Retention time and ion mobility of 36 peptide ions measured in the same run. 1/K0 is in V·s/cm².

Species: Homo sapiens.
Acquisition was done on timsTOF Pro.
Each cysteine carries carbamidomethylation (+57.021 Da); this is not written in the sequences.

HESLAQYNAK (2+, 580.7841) RT 17.2 min; 1/K0 = 0.909
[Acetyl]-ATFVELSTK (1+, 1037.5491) RT 69.1 min; 1/K0 = 1.167
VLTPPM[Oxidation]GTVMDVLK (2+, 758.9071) RT 71.3 min; 1/K0 = 1.067
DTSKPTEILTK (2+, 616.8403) RT 31.0 min; 1/K0 = 0.905
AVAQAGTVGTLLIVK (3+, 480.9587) RT 65.7 min; 1/K0 = 0.833
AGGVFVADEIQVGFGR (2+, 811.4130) RT 76.6 min; 1/K0 = 1.050
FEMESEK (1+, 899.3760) RT 23.6 min; 1/K0 = 1.191
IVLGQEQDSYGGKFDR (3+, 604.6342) RT 42.6 min; 1/K0 = 0.881
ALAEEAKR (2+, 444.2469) RT 1.2 min; 1/K0 = 0.802
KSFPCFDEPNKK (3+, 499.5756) RT 28.2 min; 1/K0 = 0.785
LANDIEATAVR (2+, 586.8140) RT 38.2 min; 1/K0 = 0.879
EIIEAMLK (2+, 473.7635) RT 55.8 min; 1/K0 = 0.826
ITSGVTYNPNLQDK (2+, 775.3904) RT 40.4 min; 1/K0 = 1.015
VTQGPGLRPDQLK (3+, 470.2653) RT 33.5 min; 1/K0 = 0.786
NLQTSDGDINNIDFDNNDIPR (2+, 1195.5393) RT 64.9 min; 1/K0 = 1.244
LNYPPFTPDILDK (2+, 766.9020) RT 79.9 min; 1/K0 = 1.037
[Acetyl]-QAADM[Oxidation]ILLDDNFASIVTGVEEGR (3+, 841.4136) RT 88.1 min; 1/K0 = 0.959
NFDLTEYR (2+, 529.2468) RT 49.8 min; 1/K0 = 0.875
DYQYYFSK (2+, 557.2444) RT 47.0 min; 1/K0 = 0.882
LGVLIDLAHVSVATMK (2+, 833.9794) RT 81.6 min; 1/K0 = 1.159
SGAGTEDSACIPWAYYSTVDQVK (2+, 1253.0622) RT 76.4 min; 1/K0 = 1.297
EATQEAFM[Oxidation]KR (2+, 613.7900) RT 17.0 min; 1/K0 = 0.920
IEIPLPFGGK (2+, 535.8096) RT 77.9 min; 1/K0 = 0.843
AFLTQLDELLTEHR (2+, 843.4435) RT 86.9 min; 1/K0 = 1.073
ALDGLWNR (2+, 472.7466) RT 51.8 min; 1/K0 = 0.819
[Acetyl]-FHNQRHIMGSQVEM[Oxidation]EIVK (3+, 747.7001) RT 59.7 min; 1/K0 = 1.010
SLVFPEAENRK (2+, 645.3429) RT 35.9 min; 1/K0 = 0.955
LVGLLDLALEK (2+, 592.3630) RT 86.3 min; 1/K0 = 0.927
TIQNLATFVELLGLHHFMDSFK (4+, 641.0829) RT 105.6 min; 1/K0 = 0.895
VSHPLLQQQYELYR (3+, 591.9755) RT 49.2 min; 1/K0 = 0.838
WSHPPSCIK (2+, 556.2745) RT 24.7 min; 1/K0 = 0.867
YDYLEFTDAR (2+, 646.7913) RT 60.8 min; 1/K0 = 0.955
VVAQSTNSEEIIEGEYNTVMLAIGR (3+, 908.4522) RT 99.0 min; 1/K0 = 1.112
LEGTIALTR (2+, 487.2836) RT 41.1 min; 1/K0 = 0.843
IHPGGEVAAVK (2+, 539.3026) RT 22.4 min; 1/K0 = 0.855
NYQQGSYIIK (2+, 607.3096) RT 36.6 min; 1/K0 = 0.912